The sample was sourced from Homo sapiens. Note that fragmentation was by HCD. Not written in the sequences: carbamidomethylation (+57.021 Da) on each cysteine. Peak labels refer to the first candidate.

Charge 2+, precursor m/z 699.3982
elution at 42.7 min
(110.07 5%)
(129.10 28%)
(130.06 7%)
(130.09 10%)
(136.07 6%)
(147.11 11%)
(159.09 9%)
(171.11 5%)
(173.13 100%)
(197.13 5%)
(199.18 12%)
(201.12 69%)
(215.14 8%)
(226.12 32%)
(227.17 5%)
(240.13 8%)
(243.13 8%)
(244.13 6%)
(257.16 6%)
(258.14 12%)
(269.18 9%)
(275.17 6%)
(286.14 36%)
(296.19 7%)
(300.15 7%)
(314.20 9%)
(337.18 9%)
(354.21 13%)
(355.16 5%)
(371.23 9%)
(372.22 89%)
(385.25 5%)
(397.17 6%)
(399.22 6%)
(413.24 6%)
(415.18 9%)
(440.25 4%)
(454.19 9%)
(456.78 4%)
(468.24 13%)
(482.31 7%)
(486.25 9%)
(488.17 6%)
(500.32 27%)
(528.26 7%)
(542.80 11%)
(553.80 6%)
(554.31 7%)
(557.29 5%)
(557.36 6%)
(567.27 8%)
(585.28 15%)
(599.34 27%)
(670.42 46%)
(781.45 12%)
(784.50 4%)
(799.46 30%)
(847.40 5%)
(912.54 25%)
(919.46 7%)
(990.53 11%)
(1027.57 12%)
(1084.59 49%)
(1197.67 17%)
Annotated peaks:
a2: 173.13
y3: 372.22
b2: 201.12
y10: 1084.59
y6: 670.42
int LGD: 286.14
int PQ: 226.12
y7: 799.46
y1-H2O: 129.10
b6: 599.34
y4: 500.32
y8: 912.54
y11: 1197.67
b5-H2O: 468.24
y3-H2O: 354.21
y2-NH3: 258.14
y9: 1027.57
y7-H2O: 781.45
int LL-CO: 199.18
y1: 147.11
y10(2+): 542.80
y1-NH3: 130.09
b3: 314.20
b5: 486.25
int GDLE: 415.18
b4: 371.23
int LE: 243.13
int LE-CO: 215.14
int LEG: 300.15
b11-NH3(2+) isotope: 554.31
b3-H2O: 296.19
int LLGD: 399.22
int LEGL: 413.24
b11-NH3(2+): 553.80
y2-H2O: 257.16
y2: 275.17
int LG: 171.11
int LL: 227.17
y8(2+): 456.78
Putative peptide: SLLGDLEGLKPQK
Estimated probability: 0.99
Precursor mass error: -7.7 ppm
Matched intensity: 82%
Bonds covered: 10 of 12
Organism: Homo sapiens
Measured neutral mass: 1396.782 Da
Order taken from the database: S1-L2, G8-L9